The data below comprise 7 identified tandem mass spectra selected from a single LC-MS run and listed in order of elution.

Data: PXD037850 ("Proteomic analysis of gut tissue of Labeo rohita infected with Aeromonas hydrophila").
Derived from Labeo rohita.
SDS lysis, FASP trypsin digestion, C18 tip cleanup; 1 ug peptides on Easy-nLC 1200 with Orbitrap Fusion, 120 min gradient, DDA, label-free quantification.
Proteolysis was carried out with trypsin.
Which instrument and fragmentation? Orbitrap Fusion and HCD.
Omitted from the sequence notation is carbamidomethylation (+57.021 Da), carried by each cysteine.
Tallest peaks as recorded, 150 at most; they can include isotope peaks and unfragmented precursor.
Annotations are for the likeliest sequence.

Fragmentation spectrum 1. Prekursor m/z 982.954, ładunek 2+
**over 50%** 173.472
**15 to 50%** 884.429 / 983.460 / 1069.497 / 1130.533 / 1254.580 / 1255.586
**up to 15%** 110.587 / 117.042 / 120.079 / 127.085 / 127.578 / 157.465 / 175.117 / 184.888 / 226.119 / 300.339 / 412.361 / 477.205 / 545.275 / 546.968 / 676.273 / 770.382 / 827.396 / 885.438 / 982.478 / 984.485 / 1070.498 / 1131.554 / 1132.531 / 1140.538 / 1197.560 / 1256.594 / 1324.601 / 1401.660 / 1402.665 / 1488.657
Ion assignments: {"175.117": "y1 +R", "545.275": "y6", "770.382": "y9 +PGA", "827.396": "y10 +G", "884.429": "y11 +G", "1069.497": "y13 +GQ", "1140.538": "y14 +A", "1197.560": "y15 +G", "1254.580": "y16 +G", "477.205": "b5", "226.119": "int. PGA", "120.079": "immonium F", "885.438": "y11+i", "1070.498": "y13+i", "1255.586": "y16+i", "1256.594": "y16+2i"}
Call: GNFGTSFGGAGQGGPGAGGANAR
Assignment confidence: 0.99
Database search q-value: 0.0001 | From protein: Heterogeneous nuclear ribonucleoprotein M (H4Q32_000400, A0ABQ8LJ23) | Observed mass: 1963.893 Da

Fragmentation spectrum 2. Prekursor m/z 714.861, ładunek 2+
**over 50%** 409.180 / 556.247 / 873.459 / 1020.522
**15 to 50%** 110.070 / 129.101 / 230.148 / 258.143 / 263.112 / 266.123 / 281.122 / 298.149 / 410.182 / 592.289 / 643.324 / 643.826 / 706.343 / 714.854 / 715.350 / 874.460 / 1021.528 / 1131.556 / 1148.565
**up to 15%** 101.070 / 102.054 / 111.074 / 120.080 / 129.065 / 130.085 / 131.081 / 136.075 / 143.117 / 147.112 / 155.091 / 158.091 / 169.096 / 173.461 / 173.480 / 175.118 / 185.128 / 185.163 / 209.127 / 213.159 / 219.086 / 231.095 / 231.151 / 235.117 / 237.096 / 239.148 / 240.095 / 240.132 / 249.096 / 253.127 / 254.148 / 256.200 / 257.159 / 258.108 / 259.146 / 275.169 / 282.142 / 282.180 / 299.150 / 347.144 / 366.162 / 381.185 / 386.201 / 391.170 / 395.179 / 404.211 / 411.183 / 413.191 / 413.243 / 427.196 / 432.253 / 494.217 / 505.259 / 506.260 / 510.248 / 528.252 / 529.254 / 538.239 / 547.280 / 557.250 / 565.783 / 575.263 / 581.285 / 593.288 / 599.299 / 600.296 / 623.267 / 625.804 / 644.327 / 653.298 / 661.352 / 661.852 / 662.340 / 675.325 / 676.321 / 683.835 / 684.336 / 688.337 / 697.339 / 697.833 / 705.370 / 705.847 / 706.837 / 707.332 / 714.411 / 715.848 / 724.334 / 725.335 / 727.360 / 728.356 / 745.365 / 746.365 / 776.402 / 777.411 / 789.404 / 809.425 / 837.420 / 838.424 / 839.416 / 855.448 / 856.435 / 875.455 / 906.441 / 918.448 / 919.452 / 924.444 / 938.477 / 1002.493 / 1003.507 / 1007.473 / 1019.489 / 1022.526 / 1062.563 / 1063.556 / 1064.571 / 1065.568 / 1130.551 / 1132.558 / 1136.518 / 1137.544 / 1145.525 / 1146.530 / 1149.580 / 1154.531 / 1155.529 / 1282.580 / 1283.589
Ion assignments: {"147.112": "y1 +K", "275.169": "y2 +Q", "404.211": "y3 +E", "505.259": "y4 +T", "592.289": "y5 +S", "705.370": "y6 +L", "776.402": "y7 +A", "873.459": "y8 +P", "1020.522": "y9 +F", "643.324": "y11(2+) +HQ", "281.122": "b2 +[Acetyl]-TH", "409.180": "b3 +Q", "556.247": "b4 +F", "653.298": "b5 +P", "724.334": "b6 +A", "837.420": "b7 +L", "924.444": "b8 +S", "1154.531": "b10 +TE", "129.101": "y1-18", "130.085": "y1-17", "257.159": "y2-18", "258.143": "y2-17", "386.201": "y3-18", "575.263": "y5-17", "855.448": "y8-18", "856.435": "y8-17", "1003.507": "y9-17", "1131.556": "y10-17", "263.112": "b2-18", "391.170": "b3-18", "538.239": "b4-18", "906.441": "b8-18", "1136.518": "b10-18", "253.127": "a2", "381.185": "a3", "528.252": "a4", "809.425": "a7", "705.847": "p-18(2+)", "706.343": "p-17(2+)", "714.854": "p(2+)", "169.096": "int. PA", "185.128": "int. AL", "231.095": "int. TE", "240.095": "int. EQ-18", "258.108": "int. EQ", "266.123": "int. HQ", "282.180": "int. PAL", "413.191": "int. HQF", "599.299": "int. PALSTE", "101.070": "immonium Q", "102.054": "immonium E", "110.070": "immonium H", "120.080": "immonium F", "111.074": "immonium H+i", "259.146": "y2-17+i", "410.182": "b3+i", "411.183": "b3+2i", "506.260": "y4+i", "529.254": "a4+i", "557.250": "b4+i", "593.288": "y5+i", "643.826": "y11(2+)+i", "644.327": "y11(2+)+2i", "715.350": "p(2+)+i", "715.848": "p(2+)+2i", "725.335": "b6+i", "777.411": "y7+i", "838.424": "b7+i", "874.460": "y8+i", "875.455": "y8+2i", "1021.528": "y9+i", "1022.526": "y9+2i", "1132.558": "y10-17+i", "1155.529": "b10+i"}
Call: [Acetyl]-THQFPALSTEQK
Assignment confidence: 0.99
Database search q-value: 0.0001 | From protein: Fructose-bisphosphate aldolase B (H4Q32_021293, A0ABQ8M3J7) | Observed mass: 1427.707 Da

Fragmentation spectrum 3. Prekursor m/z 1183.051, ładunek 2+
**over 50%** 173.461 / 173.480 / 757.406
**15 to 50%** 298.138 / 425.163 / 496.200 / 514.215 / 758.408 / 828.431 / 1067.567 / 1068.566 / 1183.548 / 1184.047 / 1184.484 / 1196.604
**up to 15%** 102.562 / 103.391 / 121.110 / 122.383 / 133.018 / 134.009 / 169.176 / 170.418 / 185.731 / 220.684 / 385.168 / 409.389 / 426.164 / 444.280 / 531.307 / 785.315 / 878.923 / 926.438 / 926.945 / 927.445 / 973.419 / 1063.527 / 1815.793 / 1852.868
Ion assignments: {"444.280": "y4", "531.307": "y5 +S", "757.406": "y7 +PE", "828.431": "y8 +A", "1067.567": "y11 +PAA", "1196.604": "y12 +E", "926.438": "y19(2+)", "514.215": "b5", "425.163": "b4-18", "496.200": "b5-18", "298.138": "int. APE", "385.168": "int. PTDA", "426.164": "b4-18+i", "758.408": "y7+i", "926.945": "y19(2+)+i", "927.445": "y19(2+)+2i", "1068.566": "y11+i"}
Call: EPTDAPEASAAEEPAAAPESPVTK
Assignment confidence: 0.90
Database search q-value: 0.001 | From protein: Calphotin-like isoform X1 (ROHU_010073, A0A498LYL1) | Observed mass: 2364.087 Da

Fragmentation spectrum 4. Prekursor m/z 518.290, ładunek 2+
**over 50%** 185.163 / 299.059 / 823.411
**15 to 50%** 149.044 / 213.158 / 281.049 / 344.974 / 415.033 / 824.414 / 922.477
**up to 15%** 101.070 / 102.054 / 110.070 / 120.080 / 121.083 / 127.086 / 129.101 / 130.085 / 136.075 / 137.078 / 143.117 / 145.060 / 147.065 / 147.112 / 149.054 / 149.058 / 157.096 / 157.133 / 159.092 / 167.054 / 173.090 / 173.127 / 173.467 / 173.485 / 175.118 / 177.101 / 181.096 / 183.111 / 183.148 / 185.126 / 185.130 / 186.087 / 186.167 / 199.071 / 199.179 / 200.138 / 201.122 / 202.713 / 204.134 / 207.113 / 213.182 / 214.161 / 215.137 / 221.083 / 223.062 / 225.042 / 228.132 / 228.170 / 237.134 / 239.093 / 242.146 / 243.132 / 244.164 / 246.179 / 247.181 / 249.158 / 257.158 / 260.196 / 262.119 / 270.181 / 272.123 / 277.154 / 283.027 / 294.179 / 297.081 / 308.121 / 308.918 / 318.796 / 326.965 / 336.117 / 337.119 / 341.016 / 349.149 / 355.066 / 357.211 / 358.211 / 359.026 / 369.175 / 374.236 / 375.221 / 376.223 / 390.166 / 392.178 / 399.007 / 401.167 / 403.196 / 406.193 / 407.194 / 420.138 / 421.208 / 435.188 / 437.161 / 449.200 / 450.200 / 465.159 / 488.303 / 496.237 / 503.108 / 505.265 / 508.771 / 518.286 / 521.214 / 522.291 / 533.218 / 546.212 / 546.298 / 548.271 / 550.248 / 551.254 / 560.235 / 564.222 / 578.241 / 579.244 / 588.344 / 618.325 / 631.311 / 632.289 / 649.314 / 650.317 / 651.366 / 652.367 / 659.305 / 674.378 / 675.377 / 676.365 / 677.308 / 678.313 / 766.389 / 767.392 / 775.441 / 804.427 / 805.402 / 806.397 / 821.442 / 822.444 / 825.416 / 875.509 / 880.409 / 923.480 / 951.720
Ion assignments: {"147.112": "y1 +K", "246.179": "y2 +V", "375.221": "y3 +E", "488.303": "y4 +L", "651.366": "y5 +Y", "766.389": "y6 +D", "823.411": "y7 +G", "922.477": "y8 +V", "213.158": "b2 +LV", "270.181": "b3 +G", "548.271": "b5 +DY", "129.101": "y1-18", "130.085": "y1-17", "228.170": "y2-18", "357.211": "y3-18", "805.402": "y7-18", "185.163": "a2", "518.286": "p(2+)", "272.123": "int. VGD", "336.117": "int. GDY", "392.178": "int. DYL", "406.193": "int. YLE", "449.200": "int. GDYL", "505.265": "int. YLEV", "102.054": "immonium E", "136.075": "immonium Y", "137.078": "immonium Y+i", "186.167": "a2+i", "214.161": "b2+i", "247.181": "y2+i", "337.119": "int. GDY+i", "376.223": "y3+i", "407.194": "int. YLE+i", "450.200": "int. GDYL+i", "652.367": "y5+i", "767.392": "y6+i", "824.414": "y7+i", "825.416": "y7+2i", "923.480": "y8+i"}
Call: LVGDYLEVK
Assignment confidence: 0.99
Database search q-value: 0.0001 | From protein: Lysine--tRNA ligase (H4Q32_000966, A0ABQ8MH29) | Observed mass: 1034.565 Da

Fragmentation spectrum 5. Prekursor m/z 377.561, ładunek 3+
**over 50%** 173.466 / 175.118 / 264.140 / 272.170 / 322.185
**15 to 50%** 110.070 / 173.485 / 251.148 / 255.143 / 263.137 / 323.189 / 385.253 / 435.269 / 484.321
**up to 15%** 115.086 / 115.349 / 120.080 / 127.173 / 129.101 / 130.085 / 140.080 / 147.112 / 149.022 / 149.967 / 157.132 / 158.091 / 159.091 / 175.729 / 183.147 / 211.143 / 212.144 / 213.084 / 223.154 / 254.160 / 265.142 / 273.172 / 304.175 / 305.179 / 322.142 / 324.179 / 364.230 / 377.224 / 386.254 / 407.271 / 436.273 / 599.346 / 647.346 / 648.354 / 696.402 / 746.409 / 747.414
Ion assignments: {"175.118": "y1 +R", "272.170": "y2 +P", "385.253": "y3 +L", "484.321": "y4 +V", "599.346": "y5 +D", "696.402": "y6 +P", "322.185": "b3 +ALH", "435.269": "b4 +I", "647.346": "b6 +PD", "324.179": "b6(2+)", "746.409": "b7 +V", "158.091": "y1-17", "254.160": "y2-18", "255.143": "y2-17", "304.175": "b3-18", "157.132": "a2", "407.271": "a4", "183.147": "int. IP-28", "211.143": "int. IP", "213.084": "int. PD", "223.154": "int. LH-28", "251.148": "int. LH", "364.230": "int. LHI", "110.070": "immonium H", "273.172": "y2+i", "323.189": "b3+i", "386.254": "y3+i", "436.273": "b4+i", "648.354": "b6+i"}
Call: ALHIPDVLPR
Assignment confidence: 0.99
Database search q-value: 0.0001 | Observed mass: 1129.661 Da

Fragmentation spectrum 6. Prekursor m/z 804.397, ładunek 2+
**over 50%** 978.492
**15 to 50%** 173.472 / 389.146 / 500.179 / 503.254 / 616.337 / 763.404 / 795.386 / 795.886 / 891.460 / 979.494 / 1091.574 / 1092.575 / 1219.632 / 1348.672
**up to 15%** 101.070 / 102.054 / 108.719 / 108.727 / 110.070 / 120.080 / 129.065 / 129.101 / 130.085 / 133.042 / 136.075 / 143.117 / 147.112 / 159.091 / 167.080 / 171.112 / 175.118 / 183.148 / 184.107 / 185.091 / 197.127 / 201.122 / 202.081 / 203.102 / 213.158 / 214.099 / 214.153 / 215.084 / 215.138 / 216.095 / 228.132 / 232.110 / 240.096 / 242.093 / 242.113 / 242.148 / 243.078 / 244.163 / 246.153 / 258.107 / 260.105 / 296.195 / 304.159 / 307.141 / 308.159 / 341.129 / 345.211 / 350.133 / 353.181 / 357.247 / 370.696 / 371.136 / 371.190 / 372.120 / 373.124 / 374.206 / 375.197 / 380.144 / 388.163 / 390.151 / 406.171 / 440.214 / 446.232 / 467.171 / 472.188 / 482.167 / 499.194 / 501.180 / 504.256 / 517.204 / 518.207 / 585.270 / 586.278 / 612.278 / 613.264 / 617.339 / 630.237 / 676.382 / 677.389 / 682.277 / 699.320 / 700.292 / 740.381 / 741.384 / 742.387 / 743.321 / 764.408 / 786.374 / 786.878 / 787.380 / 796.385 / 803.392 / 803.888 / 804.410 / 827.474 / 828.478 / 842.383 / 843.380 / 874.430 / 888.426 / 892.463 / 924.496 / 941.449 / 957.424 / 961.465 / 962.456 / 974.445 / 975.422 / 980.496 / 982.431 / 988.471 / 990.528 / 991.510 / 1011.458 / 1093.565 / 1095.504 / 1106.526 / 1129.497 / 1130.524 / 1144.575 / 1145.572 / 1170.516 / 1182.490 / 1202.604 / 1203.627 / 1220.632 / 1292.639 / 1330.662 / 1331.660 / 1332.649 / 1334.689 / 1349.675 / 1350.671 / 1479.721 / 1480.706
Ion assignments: {"175.118": "y1 +R", "304.159": "y2 +E", "375.197": "y3 +A", "446.232": "y4 +A", "503.254": "y5 +G", "616.337": "y6 +L", "763.404": "y7 +F", "891.460": "y8 +Q", "978.492": "y9 +S", "1091.574": "y10 +I", "1219.632": "y11 +Q", "1348.672": "y12 +E", "1479.721": "y13 +M", "260.105": "b2 +QM", "389.146": "b3 +E", "517.204": "b4 +Q", "874.430": "y8-17", "961.465": "y9-17", "1202.604": "y11-17", "1330.662": "y12-18", "1331.660": "y12-17", "242.093": "b2-18", "243.078": "b2-17", "371.136": "b3-18", "372.120": "b3-17", "499.194": "b4-18", "500.179": "b4-17", "612.278": "b5-18", "613.264": "b5-17", "700.292": "b6-17", "975.422": "b8-17", "101.070": "a1", "232.110": "a2", "795.386": "p-18(2+)", "129.065": "int. GA", "143.117": "int. LG-28", "171.112": "int. LG", "201.122": "int. IS", "214.153": "int. QI-28", "216.095": "int. SQ", "240.096": "int. EQ-18", "242.148": "int. QI", "258.107": "int. EQ", "353.181": "int. EQI-18", "371.190": "int. EQI", "102.054": "immonium E", "120.080": "immonium F", "373.124": "b3-17+i", "390.151": "b3+i", "501.180": "b4-17+i", "504.256": "y5+i", "518.207": "b4+i", "617.339": "y6+i", "764.408": "y7+i", "795.886": "p-18(2+)+i", "796.385": "p-18(2+)+2i", "892.463": "y8+i", "979.494": "y9+i", "980.496": "y9+2i", "1092.575": "y10+i", "1220.632": "y11+i", "1349.675": "y12+i", "1350.671": "y12+2i"}
Call: QMEQISQFLGAAER
Assignment confidence: 0.99
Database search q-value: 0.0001 | From protein: Transgelin (ROHU_005320, A0A498LHR2) | Observed mass: 1606.779 Da

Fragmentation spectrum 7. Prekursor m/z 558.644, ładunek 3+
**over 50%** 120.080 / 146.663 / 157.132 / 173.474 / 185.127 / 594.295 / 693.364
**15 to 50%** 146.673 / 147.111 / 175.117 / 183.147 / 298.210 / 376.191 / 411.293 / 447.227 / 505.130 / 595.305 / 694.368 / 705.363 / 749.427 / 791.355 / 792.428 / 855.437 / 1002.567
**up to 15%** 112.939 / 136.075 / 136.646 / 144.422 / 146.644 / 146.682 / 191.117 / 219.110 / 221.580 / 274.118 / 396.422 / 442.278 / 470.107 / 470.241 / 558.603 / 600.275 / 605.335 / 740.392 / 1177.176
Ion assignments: {"175.117": "y1 +R", "376.191": "y3 +SN", "447.227": "y4 +A", "594.295": "y5 +F", "693.364": "y6 +V", "792.428": "y7 +V", "1002.567": "y9 +PI", "185.127": "b2 +AL", "157.132": "a2", "191.117": "int. FA-28", "219.110": "int. FA", "120.080": "immonium F", "694.368": "y6+i"}
Call: ALESSIAPIVVFASNR
Assignment confidence: 0.99
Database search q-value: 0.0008 | From protein: RuvB-like helicase (ROHU_013238, A0A498L6Q9) | Observed mass: 1672.910 Da